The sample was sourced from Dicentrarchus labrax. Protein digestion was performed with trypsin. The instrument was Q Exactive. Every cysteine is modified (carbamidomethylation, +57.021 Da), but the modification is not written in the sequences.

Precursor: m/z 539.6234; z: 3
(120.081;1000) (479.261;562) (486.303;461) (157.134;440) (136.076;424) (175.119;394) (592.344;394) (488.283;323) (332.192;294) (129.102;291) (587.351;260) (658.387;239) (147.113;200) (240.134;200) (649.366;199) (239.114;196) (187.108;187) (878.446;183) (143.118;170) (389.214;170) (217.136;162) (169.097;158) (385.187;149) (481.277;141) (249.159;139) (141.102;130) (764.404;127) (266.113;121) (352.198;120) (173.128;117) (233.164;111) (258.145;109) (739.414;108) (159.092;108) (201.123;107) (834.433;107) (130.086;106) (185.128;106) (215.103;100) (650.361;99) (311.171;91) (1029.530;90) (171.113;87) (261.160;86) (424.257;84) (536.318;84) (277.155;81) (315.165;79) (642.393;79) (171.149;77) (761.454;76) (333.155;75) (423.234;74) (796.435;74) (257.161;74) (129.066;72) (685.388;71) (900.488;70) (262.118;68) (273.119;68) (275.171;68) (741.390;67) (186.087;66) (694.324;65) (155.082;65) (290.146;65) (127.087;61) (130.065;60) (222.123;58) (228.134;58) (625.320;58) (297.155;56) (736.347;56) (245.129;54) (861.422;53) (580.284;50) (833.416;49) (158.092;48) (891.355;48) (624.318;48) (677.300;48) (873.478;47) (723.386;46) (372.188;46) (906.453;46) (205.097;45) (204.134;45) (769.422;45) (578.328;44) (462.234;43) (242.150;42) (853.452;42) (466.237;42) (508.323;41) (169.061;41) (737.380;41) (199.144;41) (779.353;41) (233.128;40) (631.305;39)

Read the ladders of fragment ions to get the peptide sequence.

The uncharged mass of the precursor at m/z 539.6234 (3+) is 1615.848 Da.

The y series is read from the C-terminus and starts from water plus a proton (19.018):
y1 147.113: +128.095 = K
y2 275.171: +128.058 = Q
y3 332.192: +57.021 = G
y4 479.261: +147.069 = F
y5 592.344: +113.083 = L/I
y6 739.414: +147.070 = F
y7 853.452: +114.038 = N
From the last y ion to the intact peptide (MH+): 763.40 = residues left unassigned

The b series is read from the N-terminus and starts from a proton (1.007):
b2 185.128: +184.121 = tentatively A + L/I, order unknown
b4 423.234: +238.106 = tentatively H + T, order unknown
b5 536.318: +113.084 = L/I
b6 650.361: +114.043 = N
b7 764.404: +114.043 = N
b8 878.446: +114.042 = N

Partial sequence: {184.121}{238.106}LNNNFLFGQK. L = Leu or Ile.

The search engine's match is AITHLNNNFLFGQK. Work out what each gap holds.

Gap 184.121 -> AI (184.121)
Gap 238.106 -> TH (238.107)
Total: 1615.847 Da calculated, 1615.848 Da from the precursor.

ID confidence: confident, 99%
Interpreted peaks:
mz,ion
147.11,y1
275.17,y2
332.19,y3
479.26,y4
240.13,y4++
592.34,y5
739.41,y6
853.45,y7
185.13,b2
423.23,b4
536.32,b5
650.36,b6
764.40,b7
878.45,b8
129.10,y1-H2O
130.09,y1-NH3
257.16,y2-H2O
258.15,y2-NH3
315.17,y3-NH3
462.23,y4-NH3
861.42,b8-NH3
157.13,a2
508.32,a5
333.16,int(FGQ)
352.20,int(ITH)
466.24,int(THLN)
120.08,Imm-F